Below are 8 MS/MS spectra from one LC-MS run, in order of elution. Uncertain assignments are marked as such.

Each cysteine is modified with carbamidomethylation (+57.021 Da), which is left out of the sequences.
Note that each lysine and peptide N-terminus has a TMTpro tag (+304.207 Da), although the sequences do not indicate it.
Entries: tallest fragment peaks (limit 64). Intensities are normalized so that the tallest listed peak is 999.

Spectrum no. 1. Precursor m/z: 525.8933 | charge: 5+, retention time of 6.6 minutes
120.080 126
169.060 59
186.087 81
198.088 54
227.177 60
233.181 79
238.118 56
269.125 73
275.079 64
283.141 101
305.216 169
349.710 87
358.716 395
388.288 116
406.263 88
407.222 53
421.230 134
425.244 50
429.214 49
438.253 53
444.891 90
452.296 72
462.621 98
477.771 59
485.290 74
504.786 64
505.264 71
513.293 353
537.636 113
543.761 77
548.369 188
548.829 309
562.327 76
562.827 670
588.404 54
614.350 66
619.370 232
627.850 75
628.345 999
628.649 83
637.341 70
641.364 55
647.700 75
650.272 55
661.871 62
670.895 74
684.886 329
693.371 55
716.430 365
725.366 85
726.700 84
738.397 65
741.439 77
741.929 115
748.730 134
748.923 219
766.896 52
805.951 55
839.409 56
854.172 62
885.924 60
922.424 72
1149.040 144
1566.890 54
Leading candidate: NRHEIAVMLLEGGANPD[Dehydrated]AK
Estimated confidence: fairly confident, 85%
Chemical formula: C102[13C]14H191N29[15N]4O33S; Monoisotopic mass: 2624.4354 Da; Precursor error: -2.0 ppm; Cleavages seen: 10 of 18; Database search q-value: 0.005; Measured neutral mass: 2624.430 Da
Assigned peaks: 628.35: b8 2+, 562.83: b7 2+, 358.72: y4 2+, 716.43: y4, 513.29: b6 2+, 684.89: b9 2+, 619.37: y3, 305.22: tag ion, 421.23: b4 2+, 537.64: b11 3+, 283.14: internal-ANP, 349.71: y4-H2O 2+, 186.09: internal-AN, 741.44: b10 2+, 637.34: b15 3+, 504.79: b6-NH3 2+, 477.77: b5 2+, 169.06: internal-D[Dehydrated]A, 805.95: b11 2+, 407.22: y5-NH3 2+

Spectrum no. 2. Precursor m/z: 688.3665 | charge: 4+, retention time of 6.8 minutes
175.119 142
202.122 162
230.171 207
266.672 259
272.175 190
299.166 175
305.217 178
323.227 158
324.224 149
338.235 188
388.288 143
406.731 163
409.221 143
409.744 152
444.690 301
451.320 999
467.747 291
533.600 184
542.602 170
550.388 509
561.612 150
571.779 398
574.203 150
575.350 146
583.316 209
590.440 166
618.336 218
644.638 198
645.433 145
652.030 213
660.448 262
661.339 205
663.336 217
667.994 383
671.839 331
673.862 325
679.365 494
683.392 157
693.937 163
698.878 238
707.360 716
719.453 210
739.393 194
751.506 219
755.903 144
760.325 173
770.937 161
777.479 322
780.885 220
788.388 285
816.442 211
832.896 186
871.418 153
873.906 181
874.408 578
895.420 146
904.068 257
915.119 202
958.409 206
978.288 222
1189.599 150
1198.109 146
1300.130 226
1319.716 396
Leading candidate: CTLHPNDSLAM[Oxidation]EGPLSRVK selected as M+1
Estimated confidence: fairly confident, 85%
Chemical formula: C105[13C]14H199N29[15N]4O36S2; Monoisotopic mass: 2748.4548 Da; Cleavages seen: 9 of 18; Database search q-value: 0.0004; Measured neutral mass: 2749.437 Da (M+1 peak)
Assigned peaks: 451.32: y1, 707.36: b10 2+, 874.41: b13 2+ M+1, 550.39: y2, 679.37: b3, 571.78: b7 2+, 1319.72: y9-NH3, 671.84: b9 2+, 780.89: b11 2+, 663.34: b9-NH3 2+, 816.44: b4, 873.91: b13 2+, 305.22: tag ion

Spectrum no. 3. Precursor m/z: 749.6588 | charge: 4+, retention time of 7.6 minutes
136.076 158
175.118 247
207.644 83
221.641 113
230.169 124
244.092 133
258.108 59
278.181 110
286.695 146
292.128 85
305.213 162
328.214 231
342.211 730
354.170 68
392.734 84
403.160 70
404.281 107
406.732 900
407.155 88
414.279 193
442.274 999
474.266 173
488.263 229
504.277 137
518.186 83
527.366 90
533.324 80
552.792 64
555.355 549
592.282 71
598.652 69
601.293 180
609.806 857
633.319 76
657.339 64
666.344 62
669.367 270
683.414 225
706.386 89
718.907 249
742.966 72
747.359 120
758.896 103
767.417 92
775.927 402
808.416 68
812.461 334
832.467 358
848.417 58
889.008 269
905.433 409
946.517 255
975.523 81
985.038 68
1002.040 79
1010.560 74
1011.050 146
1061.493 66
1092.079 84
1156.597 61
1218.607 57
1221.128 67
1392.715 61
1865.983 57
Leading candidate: no confident match
Measured neutral mass: 2994.606 Da

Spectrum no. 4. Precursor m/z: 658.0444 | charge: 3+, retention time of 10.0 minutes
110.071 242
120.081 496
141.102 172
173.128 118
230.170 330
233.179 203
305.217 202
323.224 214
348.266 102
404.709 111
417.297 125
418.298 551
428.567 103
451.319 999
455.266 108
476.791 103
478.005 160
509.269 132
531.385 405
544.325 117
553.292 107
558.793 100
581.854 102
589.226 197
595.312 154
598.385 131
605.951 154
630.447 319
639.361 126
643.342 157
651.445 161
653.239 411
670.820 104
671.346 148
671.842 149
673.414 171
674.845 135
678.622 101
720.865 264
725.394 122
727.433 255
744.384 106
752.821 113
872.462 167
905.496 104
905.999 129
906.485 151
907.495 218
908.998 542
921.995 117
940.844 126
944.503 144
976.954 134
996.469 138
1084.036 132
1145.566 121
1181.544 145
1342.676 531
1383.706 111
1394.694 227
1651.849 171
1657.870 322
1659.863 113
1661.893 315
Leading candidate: LLVPAAEGEDSLK with a sodium ion in place of a proton (+21.982 Da) (unlocalised)
Estimated confidence: tentative, 40%
Measured neutral mass: 1971.111 Da
Assigned peaks: 451.32: y1, 418.30: b1, 1342.68: y10, 531.39: b2, 630.45: b3, 305.22: tag ion, 671.84: y10 2+

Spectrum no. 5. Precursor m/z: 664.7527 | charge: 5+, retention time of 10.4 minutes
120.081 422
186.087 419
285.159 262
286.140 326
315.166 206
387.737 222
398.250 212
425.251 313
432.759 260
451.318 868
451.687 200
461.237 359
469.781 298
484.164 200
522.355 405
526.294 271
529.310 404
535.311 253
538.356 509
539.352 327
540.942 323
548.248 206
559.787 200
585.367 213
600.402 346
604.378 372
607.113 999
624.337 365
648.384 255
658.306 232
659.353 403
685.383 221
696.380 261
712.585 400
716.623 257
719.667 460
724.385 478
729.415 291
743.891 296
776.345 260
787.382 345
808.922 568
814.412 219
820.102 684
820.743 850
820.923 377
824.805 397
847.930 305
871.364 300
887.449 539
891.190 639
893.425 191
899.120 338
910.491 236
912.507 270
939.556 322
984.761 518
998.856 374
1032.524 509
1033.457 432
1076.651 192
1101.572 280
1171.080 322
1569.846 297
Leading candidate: TIYISGQIGM[Oxidation]DPSSGQLVSGGVAEEAK selected as M+1
Estimated confidence: tentative, 55%
Measured neutral mass: 3318.727 Da (M+1 peak)
Assigned peaks: 451.32: y1, 1032.52: y18-H2O 2+, 522.36: y2, 939.56: b6, 910.49: y16 2+

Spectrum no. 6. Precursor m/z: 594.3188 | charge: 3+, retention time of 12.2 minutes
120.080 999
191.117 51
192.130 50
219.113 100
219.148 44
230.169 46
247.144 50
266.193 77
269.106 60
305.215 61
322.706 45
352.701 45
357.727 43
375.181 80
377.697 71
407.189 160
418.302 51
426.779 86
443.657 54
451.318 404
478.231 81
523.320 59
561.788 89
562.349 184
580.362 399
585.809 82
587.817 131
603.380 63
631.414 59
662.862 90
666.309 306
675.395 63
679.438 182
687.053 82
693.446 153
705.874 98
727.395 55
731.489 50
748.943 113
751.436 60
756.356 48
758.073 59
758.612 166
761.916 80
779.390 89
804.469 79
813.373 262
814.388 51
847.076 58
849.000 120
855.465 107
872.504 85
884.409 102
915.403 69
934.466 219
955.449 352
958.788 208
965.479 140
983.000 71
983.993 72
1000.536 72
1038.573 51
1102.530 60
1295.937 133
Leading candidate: MDDFAAFVEK
Estimated confidence: confident, 99%
Chemical formula: C69[13C]14H127N13[15N]4O23S; Monoisotopic mass: 1779.9363 Da; Precursor error: -0.9 ppm; Cleavages seen: 7 of 9; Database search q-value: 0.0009; Measured neutral mass: 1779.935 Da
Assigned peaks: 120.08: imm(F), 451.32: y1, 580.36: y2, 955.45: b6, 666.31: b3, 813.37: b4, 562.35: y2-H2O, 679.44: y3, 884.41: b5, 219.11: internal-FA, 305.22: tag ion, 1102.53: b7, 191.12: internal-FA-CO, 247.14: internal-FV, 219.15: internal-FV-CO

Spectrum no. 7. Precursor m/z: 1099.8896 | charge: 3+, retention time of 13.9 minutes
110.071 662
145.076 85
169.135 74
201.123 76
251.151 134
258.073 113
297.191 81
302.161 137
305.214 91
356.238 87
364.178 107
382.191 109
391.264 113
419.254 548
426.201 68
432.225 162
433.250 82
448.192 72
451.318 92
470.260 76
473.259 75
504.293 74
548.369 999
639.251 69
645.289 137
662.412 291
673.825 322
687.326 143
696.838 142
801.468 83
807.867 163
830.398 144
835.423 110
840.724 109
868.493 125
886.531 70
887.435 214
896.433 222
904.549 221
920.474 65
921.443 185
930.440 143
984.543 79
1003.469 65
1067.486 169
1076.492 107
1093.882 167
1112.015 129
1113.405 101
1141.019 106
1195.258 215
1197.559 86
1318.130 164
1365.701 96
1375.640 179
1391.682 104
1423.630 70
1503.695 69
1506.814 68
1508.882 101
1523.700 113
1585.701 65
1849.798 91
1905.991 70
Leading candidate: NPWSMDENLMHISYEAGILENPK selected as M+1
Estimated confidence: confident, 99%
Chemical formula: C134[13C]14H228N32[15N]4O44S2; Monoisotopic mass: 3295.6503 Da; Cleavages seen: 11 of 22; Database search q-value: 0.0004; Measured neutral mass: 3296.647 Da (M+1 peak)
Assigned peaks: 548.37: y2, 110.07: imm(H), 419.25: b1, 662.41: y3, 904.55: y5, 921.44: b13-H2O 2+, 1067.49: b15-H2O 2+, 1093.88: parent-NH3 3+, 1318.13: b20 2+, 830.40: b11 2+, 930.44: b13 2+, 251.15: internal-HI, 1112.02: b16 2+, 391.26: a1, 382.19: internal-LMH, 1076.49: b15 2+, 1391.68: b9, 451.32: y1, 305.21: tag ion, 470.26: internal-ILEN, 201.12: internal-IS, 886.53: y5-H2O, 1905.99: y14, 1506.81: y11-H2O, 920.47: b5, 1003.47: b14-NH3 2+

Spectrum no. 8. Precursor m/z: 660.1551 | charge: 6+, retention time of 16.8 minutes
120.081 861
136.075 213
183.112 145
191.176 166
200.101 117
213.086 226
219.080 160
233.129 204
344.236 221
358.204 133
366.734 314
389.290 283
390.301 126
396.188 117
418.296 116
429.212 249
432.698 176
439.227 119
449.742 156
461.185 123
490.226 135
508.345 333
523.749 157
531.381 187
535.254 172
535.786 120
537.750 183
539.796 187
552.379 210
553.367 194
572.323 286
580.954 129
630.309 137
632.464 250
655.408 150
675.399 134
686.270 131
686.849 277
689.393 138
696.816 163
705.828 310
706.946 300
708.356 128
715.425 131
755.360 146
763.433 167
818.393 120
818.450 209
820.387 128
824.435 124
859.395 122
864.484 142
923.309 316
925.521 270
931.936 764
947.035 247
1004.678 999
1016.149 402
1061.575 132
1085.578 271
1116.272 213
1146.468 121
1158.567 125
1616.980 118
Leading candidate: DEDAENLGNFVMFPAN[Deamidated]GNIDLMYFPYYGK selected as M+2
Estimated confidence: doubtful, 15%
Lower-ranked matches: DEDAEN[Deamidated]LGNFVMFPANGNIDLMYFPYYGK selected as M+2 [doubtful, 10%]; DEDAENLGN[Deamidated]FVMFPANGNIDLMYFPYYGK selected as M+2 [doubtful, 10%]
Measured neutral mass: 3954.887 Da (M+2 peak)
Assigned peaks for the leading candidate: 120.08: imm(F), 508.35: y2, 686.85: y8 2+, 136.08: imm(Y), 539.80: y6 2+, 1061.58: y6-NH3

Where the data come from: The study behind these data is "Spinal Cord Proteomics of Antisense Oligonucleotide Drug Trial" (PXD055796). The sample was taken from Homo sapiens. Post-mortem spinal cord tissue from C9orf72 ALS patients treated with the antisense oligonucleotide BIIB078, untreated C9orf72 ALS cases and controls was profiled by global proteomics to assess target engagement and proteome changes. Samples were TMT-multiplexed in two batches, each fractionated offline by high-pH reversed-phase chromatography. Recorded for this sample: run type: fraction series; material: spinal cord tissue; extract: high-pH reversed-phase peptide fraction; fraction: 87. The digestion used trypsin. Precursors were fragmented using HCD; instrument: Orbitrap Astral.